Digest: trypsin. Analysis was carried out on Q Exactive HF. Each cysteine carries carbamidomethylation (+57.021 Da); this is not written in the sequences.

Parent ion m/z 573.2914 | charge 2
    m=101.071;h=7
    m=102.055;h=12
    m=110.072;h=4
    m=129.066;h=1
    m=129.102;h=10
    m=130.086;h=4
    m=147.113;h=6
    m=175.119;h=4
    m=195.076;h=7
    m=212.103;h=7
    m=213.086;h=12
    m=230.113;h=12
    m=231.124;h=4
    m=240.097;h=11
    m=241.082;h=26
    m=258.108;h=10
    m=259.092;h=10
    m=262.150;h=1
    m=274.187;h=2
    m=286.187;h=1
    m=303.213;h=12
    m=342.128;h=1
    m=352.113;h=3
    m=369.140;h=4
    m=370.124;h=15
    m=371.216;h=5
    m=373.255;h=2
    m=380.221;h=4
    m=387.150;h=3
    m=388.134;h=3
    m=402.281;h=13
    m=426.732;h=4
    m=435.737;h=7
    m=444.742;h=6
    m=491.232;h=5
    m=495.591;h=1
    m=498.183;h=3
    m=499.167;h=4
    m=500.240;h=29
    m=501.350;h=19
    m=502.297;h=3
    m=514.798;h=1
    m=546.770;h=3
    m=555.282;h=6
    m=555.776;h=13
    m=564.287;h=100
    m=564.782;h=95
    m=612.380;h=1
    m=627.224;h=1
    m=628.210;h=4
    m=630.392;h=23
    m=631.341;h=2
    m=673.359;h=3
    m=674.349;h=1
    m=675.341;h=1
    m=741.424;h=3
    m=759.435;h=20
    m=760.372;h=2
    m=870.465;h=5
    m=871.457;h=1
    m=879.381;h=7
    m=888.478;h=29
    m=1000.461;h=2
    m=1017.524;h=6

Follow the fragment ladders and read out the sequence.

Given a precursor m/z of 573.2914 and a charge of 2+, the neutral mass equals 1144.568 Da.

y ions in order from the C-terminus, measured from water plus a proton (19.018):
y1 147.113: +128.095 = K
y2 303.213: +156.100 = R
y3 402.281: +99.068 = V
y4 501.350: +99.069 = V
y5 630.392: +129.042 = E
y6 759.435: +129.043 = E
y7 888.478: +129.043 = E
y8 1017.524: +129.046 = E
Between the last y ion and the whole peptide (MH+): 128.05 = Q

b ions read from the N-terminal end; the starting point is a proton (1.007):
b2 258.108: +257.101 = a gap that could be A + W, or C(+57.02) + P, or E + Q
b3 387.150: +129.042 = E

matched_peptide = QEEEEVVRK; calculated_mass = 1144.572 Da.

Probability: 0.99
Labelled peaks:
precursor-H2O 2+ 564.287
precursor-NH3 2+ 564.782
y7 888.478
b8 2+ 500.240
b2-NH3 241.082
y5 630.392
y6 759.435
y4 501.350
b3-NH3 370.124
y3 402.281
a2 230.113
y2 303.213
immonium E 102.055
b2-H2O 240.097
b2 258.108
int(EE) 259.092
y1-H2O 129.102
y7-H2O 2+ 435.737
a1 101.071
y8 1017.524
y1 147.113
y7 2+ 444.742
b8-H2O 2+ 491.232
y7-H2O 870.465
y6-H2O 2+ 371.216
b4-NH3 499.167
b3-H2O 369.140
y6 2+ 380.221
y1-NH3 130.086
b5-NH3 628.210
int(EEE) 388.134
b4-H2O 498.183
y6-H2O 741.424
b3 387.150
y2-NH3 286.187
y7-NH3 871.457
b5-H2O 627.224
y5-H2O 612.380